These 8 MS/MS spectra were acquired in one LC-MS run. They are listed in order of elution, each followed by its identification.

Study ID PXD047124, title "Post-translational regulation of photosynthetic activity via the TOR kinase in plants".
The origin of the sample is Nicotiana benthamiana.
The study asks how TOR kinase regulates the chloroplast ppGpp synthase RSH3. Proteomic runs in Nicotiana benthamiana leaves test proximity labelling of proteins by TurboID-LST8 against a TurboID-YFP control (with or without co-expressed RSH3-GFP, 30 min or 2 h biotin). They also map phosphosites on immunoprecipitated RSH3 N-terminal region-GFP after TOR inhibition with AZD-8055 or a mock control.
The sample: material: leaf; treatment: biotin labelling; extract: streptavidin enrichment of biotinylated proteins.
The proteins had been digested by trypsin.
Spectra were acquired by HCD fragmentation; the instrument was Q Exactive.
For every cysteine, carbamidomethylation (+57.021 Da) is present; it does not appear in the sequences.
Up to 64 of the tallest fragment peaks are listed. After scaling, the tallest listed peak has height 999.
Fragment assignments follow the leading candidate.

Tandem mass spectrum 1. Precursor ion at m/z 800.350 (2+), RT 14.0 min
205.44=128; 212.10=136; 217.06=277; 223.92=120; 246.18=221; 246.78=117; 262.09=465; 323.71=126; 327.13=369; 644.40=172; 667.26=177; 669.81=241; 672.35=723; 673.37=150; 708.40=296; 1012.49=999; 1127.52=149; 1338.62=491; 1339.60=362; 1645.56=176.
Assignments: y2 +VK = 246.18, y6 = 672.35, y9 +PQD = 1012.49, y10 +D = 1127.52, y12 +PN = 1338.62, y12++ = 669.81, b2 +M[+15.9949]N = 262.09, NP internal = 212.10, PND internal = 327.13
Peptide: M[+15.9949]NPNDPQDPEAEVK
Match confidence: 0.90
Bonds covered: 5 of 13; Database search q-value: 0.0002; Stretches of unproven order: M1-N2, P3-N4, P6-D8, P9-E12, V13-K14

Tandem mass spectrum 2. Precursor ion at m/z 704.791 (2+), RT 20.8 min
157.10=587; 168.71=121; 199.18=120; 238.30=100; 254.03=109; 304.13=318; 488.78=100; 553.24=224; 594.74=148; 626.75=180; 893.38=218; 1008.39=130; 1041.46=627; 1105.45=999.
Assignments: y7 = 893.38, y8 +D = 1008.39, y9 +P = 1105.45, y9++ = 553.24, y10++ +M[+15.9949] = 626.75, b2 +GV = 157.10, b3 +M[+15.9949] = 304.13, y10-CH4SO++ = 594.74
Peptide: GVM[+15.9949]PDYSM[+15.9949]DFSK
Match confidence: 0.90
Bonds covered: 4 of 11; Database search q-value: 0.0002; Stretches of unproven order: G1-V2, Y6-K12

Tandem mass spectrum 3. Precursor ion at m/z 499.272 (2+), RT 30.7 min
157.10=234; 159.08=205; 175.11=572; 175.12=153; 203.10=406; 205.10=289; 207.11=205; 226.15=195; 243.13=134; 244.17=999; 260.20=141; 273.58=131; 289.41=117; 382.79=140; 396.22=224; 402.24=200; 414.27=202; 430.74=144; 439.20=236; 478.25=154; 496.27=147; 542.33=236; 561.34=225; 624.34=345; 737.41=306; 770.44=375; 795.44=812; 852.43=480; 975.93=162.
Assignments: y2 +PK = 244.17, y4 +GL = 414.27, y5 +F = 561.34, y7 +SF = 795.44, b2 +TT = 203.10, y2-H2O = 226.15, a2 = 175.11, SFFG internal = 439.20
Peptide: TTSFFGLPK
Match confidence: 0.98
Bonds covered: 4 of 8; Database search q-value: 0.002; Stretches of unproven order: S3-F4, G6-L7, P8-K9

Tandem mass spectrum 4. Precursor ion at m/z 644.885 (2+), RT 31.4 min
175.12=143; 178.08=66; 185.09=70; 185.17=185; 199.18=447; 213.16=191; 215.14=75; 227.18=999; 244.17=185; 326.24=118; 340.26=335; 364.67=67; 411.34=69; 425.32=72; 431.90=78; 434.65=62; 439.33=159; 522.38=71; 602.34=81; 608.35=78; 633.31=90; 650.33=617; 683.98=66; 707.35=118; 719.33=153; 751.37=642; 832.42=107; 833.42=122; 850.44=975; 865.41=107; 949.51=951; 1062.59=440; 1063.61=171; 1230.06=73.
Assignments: y1 +R = 175.12, y5 = 650.33, y6 +T = 751.37, y7 +V = 850.44, y8 +V = 949.51, y9 +I = 1062.59, b2 +LL = 227.18, b3 +I = 340.26, b4 +V = 439.33, y5-NH3 = 633.31, y7-H2O = 832.42, y7-NH3 = 833.42, a2 = 199.18, a4 = 411.34, IV-CO internal = 185.17, IV internal = 213.16, LIV internal = 326.24, LIVV internal = 425.32
Peptide: LLIVVTPTYNR
Match confidence: 0.99
Bonds covered: 6 of 10; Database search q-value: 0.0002; Stretches of unproven order: P7-N10

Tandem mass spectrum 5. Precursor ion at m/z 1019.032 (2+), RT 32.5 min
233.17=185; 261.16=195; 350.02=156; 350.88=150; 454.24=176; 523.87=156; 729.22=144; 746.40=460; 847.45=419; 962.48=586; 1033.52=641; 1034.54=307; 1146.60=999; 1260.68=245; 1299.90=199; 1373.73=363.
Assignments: y7 = 746.40, y8 +T = 847.45, y9 +D = 962.48, y10 +A = 1033.52, y11 +L = 1146.60, y13 +NI = 1373.73, b2 +FL = 261.16, a2 = 233.17
Peptide: FLSTSQNILADTPSNSITK
Match confidence: 0.90
Bonds covered: 7 of 18; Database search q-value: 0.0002; Stretches of unproven order: F1-L2, S3-Q6, N7-I8, P13-K19

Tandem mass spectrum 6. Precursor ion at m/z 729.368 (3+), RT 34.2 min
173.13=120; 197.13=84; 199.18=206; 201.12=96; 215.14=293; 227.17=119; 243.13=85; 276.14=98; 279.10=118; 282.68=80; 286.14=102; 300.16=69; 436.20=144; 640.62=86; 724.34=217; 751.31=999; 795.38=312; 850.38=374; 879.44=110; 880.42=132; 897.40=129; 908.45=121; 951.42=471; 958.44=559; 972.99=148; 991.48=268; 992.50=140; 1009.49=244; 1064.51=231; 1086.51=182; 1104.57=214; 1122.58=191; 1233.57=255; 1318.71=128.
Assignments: y4 = 436.20, y7 +GEE = 751.31, y8 +V = 850.38, y9 +T = 951.42, y10 +L = 1064.51, b2 +EL = 243.13, b9 = 908.45, b10 +T = 1009.49, b11 +I = 1122.58, b10-H2O = 991.48, b11-H2O = 1104.57, a2 = 215.14, VT-CO internal = 173.13, LL-CO internal = 199.18, VT internal = 201.12, LL internal = 227.17, VGE internal = 286.14
Peptide: ELLGSGHDVTILTVGEESSDK
Match confidence: 0.90
Bonds covered: 8 of 20; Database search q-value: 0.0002; Stretches of unproven order: E1-L2, L3-V9, G15-E17, S18-K21

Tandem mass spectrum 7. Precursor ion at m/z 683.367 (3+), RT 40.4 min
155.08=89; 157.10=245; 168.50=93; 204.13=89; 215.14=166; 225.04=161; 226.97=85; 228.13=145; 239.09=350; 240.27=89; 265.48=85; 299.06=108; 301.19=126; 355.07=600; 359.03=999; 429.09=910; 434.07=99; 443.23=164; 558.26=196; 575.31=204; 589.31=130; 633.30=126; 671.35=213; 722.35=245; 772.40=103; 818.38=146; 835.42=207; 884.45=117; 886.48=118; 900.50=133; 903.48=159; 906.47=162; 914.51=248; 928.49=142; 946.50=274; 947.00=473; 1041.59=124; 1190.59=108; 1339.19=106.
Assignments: y2 +GK = 204.13, y7 = 575.31, y8 +M[+15.9949] = 722.35, y9 +L = 835.42, y10 +A = 906.47, y20++ = 946.50, b2 +GV = 157.10, b8 = 772.40, b10 +GV = 928.49, b11 +L = 1041.59, y20-CH4SO++ = 914.51, a10 = 900.50, y20++ M+1 = 947.00
Peptide: GVSGAFRPGVLTALM[+15.9949]GVSGAGK
Match confidence: 0.90
Bonds covered: 9 of 21; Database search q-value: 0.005; Stretches of unproven order: G1-V2, S3-P8, G9-V10, G16-A20, G21-K22

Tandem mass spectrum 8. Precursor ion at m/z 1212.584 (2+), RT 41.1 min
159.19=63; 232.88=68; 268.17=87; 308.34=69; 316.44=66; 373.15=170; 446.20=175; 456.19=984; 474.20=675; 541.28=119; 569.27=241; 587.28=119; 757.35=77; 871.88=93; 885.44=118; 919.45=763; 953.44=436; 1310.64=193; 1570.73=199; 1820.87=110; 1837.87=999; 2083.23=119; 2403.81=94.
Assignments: y8 = 953.44, y12 = 1310.64, y14 +ME = 1570.73, y17 +PGL = 1837.87, y17++ = 919.45, b3 +[-17.0265]-QFN = 373.15, b4 +T = 474.20, b5 +I = 587.28, y17-NH3 = 1820.87, b4-H2O = 456.19, b5-H2O = 569.27, a4 = 446.20, IPG internal = 268.17
Peptide: [-17.0265]-QFNTIPGLMEGTAKPDYATCVK
Match confidence: 0.90
Bonds covered: 6 of 21; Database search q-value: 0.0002; Stretches of unproven order: Q1-N3, P6-L8, M9-E10, G11-K14, P15-K22